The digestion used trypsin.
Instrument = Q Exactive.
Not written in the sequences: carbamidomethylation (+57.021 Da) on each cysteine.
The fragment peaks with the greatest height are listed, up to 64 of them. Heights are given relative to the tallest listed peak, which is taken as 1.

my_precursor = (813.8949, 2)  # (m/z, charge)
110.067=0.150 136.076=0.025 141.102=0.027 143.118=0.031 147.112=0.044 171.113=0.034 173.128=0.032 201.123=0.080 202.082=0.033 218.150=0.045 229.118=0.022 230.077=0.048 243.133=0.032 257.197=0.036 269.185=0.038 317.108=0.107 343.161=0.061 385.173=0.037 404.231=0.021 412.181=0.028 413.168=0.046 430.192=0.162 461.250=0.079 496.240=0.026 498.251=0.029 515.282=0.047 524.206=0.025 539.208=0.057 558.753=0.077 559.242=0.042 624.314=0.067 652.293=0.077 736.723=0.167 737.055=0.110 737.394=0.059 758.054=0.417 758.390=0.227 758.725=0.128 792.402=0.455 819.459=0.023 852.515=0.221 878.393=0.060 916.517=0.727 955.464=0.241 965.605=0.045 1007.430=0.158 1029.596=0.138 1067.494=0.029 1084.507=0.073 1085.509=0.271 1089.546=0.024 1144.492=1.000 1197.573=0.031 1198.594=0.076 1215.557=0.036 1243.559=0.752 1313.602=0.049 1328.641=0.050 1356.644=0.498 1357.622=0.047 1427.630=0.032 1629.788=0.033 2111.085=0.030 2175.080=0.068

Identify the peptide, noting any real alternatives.
LSNDLEYPAYGWAK (confidence 99%)

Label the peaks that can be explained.
* 792.402 = y7
* 955.464 = y8
* 430.192 = b4
* 201.123 = b2
* 461.250 = y4
* 1084.507 = y9
* 624.314 = y5
* 413.168 = b4-NH3
* 218.150 = y2
* 147.112 = y1
* 173.128 = a2
* 412.181 = b4-H2O
* 136.076 = Y immonium
* 404.231 = y3
Probable second peptide in the scan: VAPPNDDIPEEHVIPPLITTM(+15.99)K [z=3] - b2 171.113, y4 496.240, y7 819.459, y8 916.517, y9 1029.596